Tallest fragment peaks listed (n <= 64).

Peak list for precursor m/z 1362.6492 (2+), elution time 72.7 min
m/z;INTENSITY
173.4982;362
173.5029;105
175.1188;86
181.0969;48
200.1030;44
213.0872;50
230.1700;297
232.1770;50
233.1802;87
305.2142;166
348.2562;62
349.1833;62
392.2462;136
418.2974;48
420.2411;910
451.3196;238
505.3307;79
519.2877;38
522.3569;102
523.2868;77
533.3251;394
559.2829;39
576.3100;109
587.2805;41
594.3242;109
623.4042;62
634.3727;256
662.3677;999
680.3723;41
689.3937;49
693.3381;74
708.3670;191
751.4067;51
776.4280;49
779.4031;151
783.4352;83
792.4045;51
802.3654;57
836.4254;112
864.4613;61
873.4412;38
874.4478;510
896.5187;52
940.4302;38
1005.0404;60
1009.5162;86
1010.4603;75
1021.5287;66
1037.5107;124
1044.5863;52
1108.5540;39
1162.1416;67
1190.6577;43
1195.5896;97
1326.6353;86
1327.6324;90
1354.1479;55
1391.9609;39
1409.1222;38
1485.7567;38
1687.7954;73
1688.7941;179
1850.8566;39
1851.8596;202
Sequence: (tmtpro)-DLEPDYPTYMSSGTSSIGGISSR (prob. 99%)
Modified residues: a TMTpro tag on the N-terminus | Error: -3.0 ppm | Share of listed intensity explained: 57% | Bond coverage: 15 of 22 | Protein match: Protein piccolo (Pclo, Q9JKS6) | Location: 4157-4179 | Taxon: Rattus norvegicus
Identified fragments: y1+ +R = 175.1188; y3+ +SS = 349.1833; y5+ +GI = 519.2877; y6+ +G = 576.3100; y7+ +I = 689.3937; y8+ +S = 776.4280; y11+ +GTS = 1021.5287; y12+ +S = 1108.5540; y13+ +S = 1195.5896; y14+ +M = 1326.6353; y17+ +PTY = 1687.7954; y18+ +Y = 1850.8566; b1+ +(tmtpro)-D = 420.2411; b2+ +L = 533.3251; b3+ +E = 662.3677; b5+ +PD = 874.4478; b6+ +Y = 1037.5107; y6-NH3+ = 559.2829; a1+ = 392.2462; a2+ = 505.3307; a3+ = 634.3727; a6+ = 1009.5162; precursor-NH3++ = 1354.1479; internal PD = 213.0872; intact tag = 305.2142; y14+ 13C = 1327.6324

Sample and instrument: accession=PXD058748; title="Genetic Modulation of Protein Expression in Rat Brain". Biological source: Rattus norvegicus. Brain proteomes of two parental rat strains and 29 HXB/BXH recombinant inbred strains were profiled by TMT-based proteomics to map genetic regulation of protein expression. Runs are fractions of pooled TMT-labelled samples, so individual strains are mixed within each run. Experimental condition: material: whole brain. Digestion protease: trypsin. For these measurements the instrument was Orbitrap Fusion and fragmentation was done by HCD.